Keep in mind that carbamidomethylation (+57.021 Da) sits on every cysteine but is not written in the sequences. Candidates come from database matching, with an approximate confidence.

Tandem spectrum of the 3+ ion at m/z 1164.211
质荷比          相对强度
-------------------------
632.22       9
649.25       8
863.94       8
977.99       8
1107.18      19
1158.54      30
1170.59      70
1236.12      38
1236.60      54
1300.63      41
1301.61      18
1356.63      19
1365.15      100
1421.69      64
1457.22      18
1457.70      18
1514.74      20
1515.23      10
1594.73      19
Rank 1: TAMCNALEEMGQTVEVHHHEVATAGQNEIGVK (90%)
Modified residues: only the fixed ones
Monoisotopic mass: 3489.6075 Da
Bonds covered: 9 of 31
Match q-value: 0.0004
Protein: Glutamine synthetase (glnA, Q88CY3)
Position in protein: 193-224
Precursor neutral mass: 3489.611 Da
Stretches of unproven order: T1-N5, G11-V14, E15-V16, H17-I29, G30-K32
Interpreted peaks:
mz,ion
1365.15,y(25)²⁺
1170.59,y(22)²⁺
1421.69,y(26)²⁺
1300.63,y(24)²⁺
1236.12,y(23)²⁺
1158.54,prec-NH3³⁺
1594.73,b(29)²⁺
1356.63,y(25)-NH3²⁺
1457.22,y(27)²⁺
632.22,b(6)-NH3
977.99,y(18)²⁺
863.94,y(16)²⁺
649.25,b(6)

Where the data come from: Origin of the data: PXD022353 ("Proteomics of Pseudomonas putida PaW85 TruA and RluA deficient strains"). The sample was obtained from Pseudomonas putida KT2440. Conditions of this sample: strain: PaW85 (KT2440 isogenic); material: whole cells; genotype: wild type; medium: M9 glucose + casamino acids; time: mid-log phase. enzyme=trypsin. Mass spectrometer used: LTQ Orbitrap XL.